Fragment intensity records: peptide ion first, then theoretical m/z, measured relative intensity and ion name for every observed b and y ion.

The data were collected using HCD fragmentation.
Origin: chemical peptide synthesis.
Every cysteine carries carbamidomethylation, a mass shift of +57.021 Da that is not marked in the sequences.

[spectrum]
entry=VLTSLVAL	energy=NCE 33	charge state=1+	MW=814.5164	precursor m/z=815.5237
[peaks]
MZ=401.239, h=1.00, id=b4
MZ=514.324, h=0.94, id=b5
MZ=213.160, h=0.61, id=b2
MZ=314.207, h=0.27, id=b3
MZ=613.392, h=0.26, id=b6

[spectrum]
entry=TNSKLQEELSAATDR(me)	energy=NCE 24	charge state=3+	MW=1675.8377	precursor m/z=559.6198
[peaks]
MZ=634.315, h=1.00, id=y6
MZ=476.246, h=0.59, id=y4
MZ=547.283, h=0.50, id=y5
MZ=731.381, h=0.37, id=y13^2
MZ=930.453, h=0.36, id=b8
MZ=465.730, h=0.35, id=b8^2
MZ=405.209, h=0.24, id=y3
MZ=522.272, h=0.24, id=b9^2
MZ=747.400, h=0.23, id=y7
MZ=565.788, h=0.17, id=b10^2
MZ=216.098, h=0.13, id=b2
MZ=317.661, h=0.11, id=y6^2
MZ=801.410, h=0.09, id=b7
MZ=1043.537, h=0.08, id=b9
MZ=374.203, h=0.07, id=y7^2
MZ=788.402, h=0.07, id=y14^2
MZ=401.209, h=0.06, id=b7^2
MZ=672.367, h=0.06, id=b6
MZ=601.307, h=0.05, id=b11^2
MZ=189.135, h=0.04, id=y1
MZ=304.162, h=0.02, id=y2
MZ=544.309, h=0.02, id=b5
MZ=636.825, h=0.02, id=b12^2
MZ=687.865, h=0.02, id=y12^2
MZ=876.442, h=0.02, id=y8
MZ=1005.485, h=0.02, id=y9
MZ=274.145, h=0.01, id=y5^2
MZ=431.225, h=0.01, id=b4
MZ=687.349, h=0.01, id=b13^2

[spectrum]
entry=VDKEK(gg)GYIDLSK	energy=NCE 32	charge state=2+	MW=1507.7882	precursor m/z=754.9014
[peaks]
MZ=234.145, h=1.00, id=y2
MZ=795.425, h=0.84, id=y7
MZ=647.854, h=0.69, id=y10^2
MZ=347.229, h=0.65, id=y3
MZ=147.113, h=0.62, id=y1
MZ=705.367, h=0.62, id=y11^2
MZ=462.256, h=0.49, id=y4
MZ=1037.563, h=0.47, id=y8
MZ=714.378, h=0.41, id=b5
MZ=1166.605, h=0.34, id=y9
MZ=1162.574, h=0.33, id=b9
MZ=472.240, h=0.31, id=b4
MZ=934.463, h=0.30, id=b7
MZ=1275.658, h=0.28, id=b10
MZ=575.340, h=0.27, id=y5
MZ=1047.547, h=0.25, id=b8
MZ=581.791, h=0.15, id=b9^2
MZ=215.103, h=0.11, id=b2

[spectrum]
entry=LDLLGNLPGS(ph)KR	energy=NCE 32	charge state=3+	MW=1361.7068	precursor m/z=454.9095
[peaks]
MZ=229.118, h=1.00, id=b2
MZ=624.286, h=0.87, id=y5
MZ=342.202, h=0.30, id=b3
MZ=175.119, h=0.26, id=y1
MZ=908.435, h=0.22, id=y8
MZ=312.647, h=0.21, id=y5^2
MZ=303.214, h=0.19, id=y2
MZ=454.721, h=0.14, id=y8^2
MZ=511.263, h=0.11, id=y9^2
MZ=626.351, h=0.11, id=b6
MZ=737.371, h=0.09, id=y6
MZ=567.805, h=0.06, id=y10^2
MZ=369.189, h=0.05, id=y6^2
MZ=527.234, h=0.03, id=y4
MZ=851.414, h=0.03, id=y7

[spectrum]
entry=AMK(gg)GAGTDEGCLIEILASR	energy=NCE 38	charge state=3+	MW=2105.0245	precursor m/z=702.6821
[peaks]
MZ=688.399, h=1.00, id=y6
MZ=801.483, h=0.74, id=y7
MZ=559.356, h=0.49, id=y5
MZ=446.272, h=0.38, id=y4
MZ=914.567, h=0.27, id=y8
MZ=333.188, h=0.22, id=y3
MZ=175.119, h=0.20, id=y1
MZ=445.223, h=0.19, id=b3
MZ=262.151, h=0.10, id=y2
MZ=573.281, h=0.09, id=b5
MZ=1131.619, h=0.09, id=y10
MZ=1192.472, h=0.06, id=b11
MZ=502.244, h=0.05, id=b4
MZ=630.303, h=0.05, id=b6
MZ=731.350, h=0.05, id=b7
MZ=1074.598, h=0.05, id=y9
MZ=846.377, h=0.04, id=b8
MZ=975.420, h=0.04, id=b9
MZ=1032.442, h=0.04, id=b10
MZ=203.085, h=0.03, id=b2
MZ=423.692, h=0.02, id=b8^2
MZ=488.214, h=0.02, id=b9^2
MZ=1260.662, h=0.02, id=y11
MZ=1305.556, h=0.02, id=b12

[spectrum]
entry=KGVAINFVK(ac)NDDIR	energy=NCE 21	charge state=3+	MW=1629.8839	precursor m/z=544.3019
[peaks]
MZ=802.405, h=1.00, id=y6
MZ=730.425, h=0.72, id=b7
MZ=632.300, h=0.65, id=y5
MZ=829.493, h=0.29, id=b8
MZ=401.706, h=0.28, id=y6^2
MZ=583.356, h=0.28, id=b6
MZ=500.303, h=0.20, id=b9^2
MZ=365.716, h=0.18, id=b7^2
MZ=288.203, h=0.14, id=y2
MZ=451.241, h=0.14, id=y7^2
MZ=415.250, h=0.12, id=b8^2
MZ=901.474, h=0.11, id=y7
MZ=518.257, h=0.10, id=y4
MZ=469.313, h=0.09, id=b5
MZ=524.775, h=0.08, id=y8^2
MZ=316.654, h=0.06, id=y5^2
MZ=999.599, h=0.06, id=b9
MZ=403.230, h=0.05, id=y3
MZ=356.229, h=0.04, id=b4
MZ=581.796, h=0.04, id=y9^2
MZ=175.119, h=0.03, id=y1
MZ=672.351, h=0.03, id=b12^2
MZ=285.192, h=0.02, id=b3
MZ=292.182, h=0.02, id=b6^2
MZ=557.324, h=0.02, id=b10^2
MZ=1048.542, h=0.02, id=y8
MZ=614.838, h=0.01, id=b11^2

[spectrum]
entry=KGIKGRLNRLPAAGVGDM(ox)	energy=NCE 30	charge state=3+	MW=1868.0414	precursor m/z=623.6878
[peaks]
MZ=852.505, h=1.00, id=b17^2
MZ=166.053, h=0.67, id=y1
MZ=766.481, h=0.58, id=b15^2
MZ=870.981, h=0.44, id=y17^2
MZ=794.992, h=0.40, id=b16^2
MZ=338.102, h=0.21, id=y3
MZ=281.080, h=0.19, id=y2
MZ=716.947, h=0.17, id=b14^2
MZ=688.436, h=0.10, id=b13^2
MZ=785.928, h=0.10, id=y15^2
MZ=652.917, h=0.06, id=b12^2
MZ=842.470, h=0.06, id=y16^2
MZ=437.170, h=0.04, id=y4
MZ=512.330, h=0.04, id=b9^2
MZ=568.872, h=0.04, id=b10^2
MZ=721.880, h=0.04, id=y14^2
MZ=186.124, h=0.02, id=b2
MZ=299.208, h=0.02, id=b3
MZ=427.303, h=0.02, id=b4
MZ=494.192, h=0.02, id=y5
MZ=733.319, h=0.02, id=y8

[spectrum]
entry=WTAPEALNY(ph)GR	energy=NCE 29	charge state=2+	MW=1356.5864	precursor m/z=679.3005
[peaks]
MZ=999.430, h=1.00, id=y8
MZ=500.218, h=0.81, id=y8^2
MZ=1070.467, h=0.39, id=y9
MZ=535.737, h=0.35, id=y9^2
MZ=773.334, h=0.22, id=y6
MZ=702.297, h=0.18, id=y5
MZ=589.213, h=0.16, id=y4
MZ=1171.514, h=0.15, id=y10
MZ=288.134, h=0.13, id=b2
MZ=902.377, h=0.10, id=y7
MZ=475.170, h=0.04, id=y3
MZ=232.140, h=0.03, id=y2
MZ=359.171, h=0.03, id=b3

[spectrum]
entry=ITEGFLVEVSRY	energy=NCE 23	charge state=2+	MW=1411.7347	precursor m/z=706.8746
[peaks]
MZ=752.394, h=1.00, id=y6
MZ=653.325, h=0.94, id=y5
MZ=865.478, h=0.83, id=y7
MZ=1198.610, h=0.63, id=y10
MZ=1069.568, h=0.48, id=y9
MZ=616.338, h=0.43, id=b11^2
MZ=215.139, h=0.40, id=b2
MZ=425.214, h=0.34, id=y3
MZ=548.271, h=0.32, id=b5
MZ=661.356, h=0.31, id=b6
MZ=524.283, h=0.28, id=y4
MZ=760.424, h=0.24, id=b7
MZ=599.809, h=0.22, id=y10^2
MZ=1012.546, h=0.22, id=y8
MZ=650.333, h=0.18, id=y11^2
MZ=1299.658, h=0.17, id=y11
MZ=338.182, h=0.13, id=y2
MZ=401.203, h=0.12, id=b4
MZ=889.467, h=0.12, id=b8
MZ=988.535, h=0.11, id=b9
MZ=182.081, h=0.05, id=y1
MZ=344.182, h=0.05, id=b3
MZ=1075.567, h=0.03, id=b10
MZ=1231.668, h=0.02, id=b11

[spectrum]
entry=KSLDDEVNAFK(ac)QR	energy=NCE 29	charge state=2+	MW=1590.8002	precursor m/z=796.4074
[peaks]
MZ=805.432, h=1.00, id=y6
MZ=1263.596, h=0.95, id=y10
MZ=1148.569, h=0.86, id=y9
MZ=1463.713, h=0.81, id=y12
MZ=1033.542, h=0.68, id=y8
MZ=1376.680, h=0.63, id=y11
MZ=904.500, h=0.62, id=y7
MZ=691.389, h=0.47, id=y5
MZ=444.245, h=0.46, id=b4
MZ=175.119, h=0.28, id=y1
MZ=473.283, h=0.28, id=y3
MZ=620.352, h=0.18, id=y4
MZ=559.272, h=0.16, id=b5
MZ=303.178, h=0.15, id=y2
MZ=1119.532, h=0.14, id=b10
MZ=216.134, h=0.12, id=b2
MZ=732.360, h=0.10, id=y12^2

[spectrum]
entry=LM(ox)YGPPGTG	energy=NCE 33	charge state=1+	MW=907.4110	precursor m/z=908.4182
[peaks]
MZ=428.214, h=1.00, id=y5
MZ=331.161, h=0.15, id=y4
MZ=485.235, h=0.13, id=y6
MZ=261.127, h=0.06, id=b2
MZ=648.299, h=0.06, id=y7
MZ=481.212, h=0.03, id=b4
MZ=578.264, h=0.02, id=b5
MZ=732.339, h=0.02, id=b7
MZ=833.386, h=0.02, id=b8